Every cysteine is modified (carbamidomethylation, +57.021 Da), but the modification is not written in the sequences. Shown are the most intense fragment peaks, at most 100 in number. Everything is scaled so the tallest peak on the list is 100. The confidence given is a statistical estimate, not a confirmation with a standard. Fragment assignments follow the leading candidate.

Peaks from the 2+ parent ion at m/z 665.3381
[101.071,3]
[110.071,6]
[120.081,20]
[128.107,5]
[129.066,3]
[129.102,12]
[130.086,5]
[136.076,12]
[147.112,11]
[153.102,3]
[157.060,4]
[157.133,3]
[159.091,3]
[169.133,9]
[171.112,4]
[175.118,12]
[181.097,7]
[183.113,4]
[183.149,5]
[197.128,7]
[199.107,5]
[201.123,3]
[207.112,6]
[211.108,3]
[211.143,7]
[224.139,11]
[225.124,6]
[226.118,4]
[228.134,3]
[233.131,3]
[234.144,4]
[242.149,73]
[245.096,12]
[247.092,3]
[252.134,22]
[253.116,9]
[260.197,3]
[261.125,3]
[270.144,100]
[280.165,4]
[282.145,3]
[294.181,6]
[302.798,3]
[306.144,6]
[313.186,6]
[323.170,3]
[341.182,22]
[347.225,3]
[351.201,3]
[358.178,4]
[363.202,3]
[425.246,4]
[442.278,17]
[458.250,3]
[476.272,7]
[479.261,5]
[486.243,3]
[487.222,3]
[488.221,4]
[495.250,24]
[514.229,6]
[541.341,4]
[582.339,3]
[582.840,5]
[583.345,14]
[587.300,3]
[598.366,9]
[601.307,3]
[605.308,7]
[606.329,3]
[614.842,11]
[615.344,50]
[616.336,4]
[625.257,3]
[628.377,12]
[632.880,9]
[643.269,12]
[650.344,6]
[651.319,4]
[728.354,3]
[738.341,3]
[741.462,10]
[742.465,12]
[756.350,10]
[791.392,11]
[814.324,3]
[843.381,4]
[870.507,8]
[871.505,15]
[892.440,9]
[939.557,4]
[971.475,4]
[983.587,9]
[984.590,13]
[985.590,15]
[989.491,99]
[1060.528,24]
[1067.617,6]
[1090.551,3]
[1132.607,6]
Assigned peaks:
* 147.112 = y1 +K
* 234.144 = y2 +S
* 347.225 = y3 +L
* 476.272 = y4 +E
* 605.308 = y5 +E
* 791.392 = y6 +W
* 892.440 = y7 +T
* 989.491 = y8 +P
* 495.250 = y8^2
* 1060.528 = y9 +A
* 157.060 = b1 +[+42.0106]-N
* 270.144 = b2 +L
* 341.182 = b3 +A
* 129.102 = y1-H2O
* 130.086 = y1-NH3
* 971.475 = y8-H2O
* 486.243 = y8-H2O^2
* 252.134 = b2-H2O
* 253.116 = b2-NH3
* 323.170 = b3-H2O
* 129.066 = a1
* 242.149 = a2
* 313.186 = a3
* 171.112 = int. PT-CO
* 181.097 = int. PT-H2O
* 183.113 = int. LS-H2O
* 199.107 = int. PT
* 201.123 = int. LS
* 514.229 = int. PTWE
* 643.269 = int. PTWEE
* 756.350 = int. PTWEEL
* 159.091 = W immonium
Possible identities:
1. [+42.0106]-NLAPTWEELSK: very low, 35%
Observed mass: 1328.662 Da

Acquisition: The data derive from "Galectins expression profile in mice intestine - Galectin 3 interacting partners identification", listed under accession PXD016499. Source organism: Mus musculus. Sample details: strain: C57BL/6; material: jejunum enterocytes. Enzyme used for proteolysis: trypsin. Ion dissociation was performed by HCD.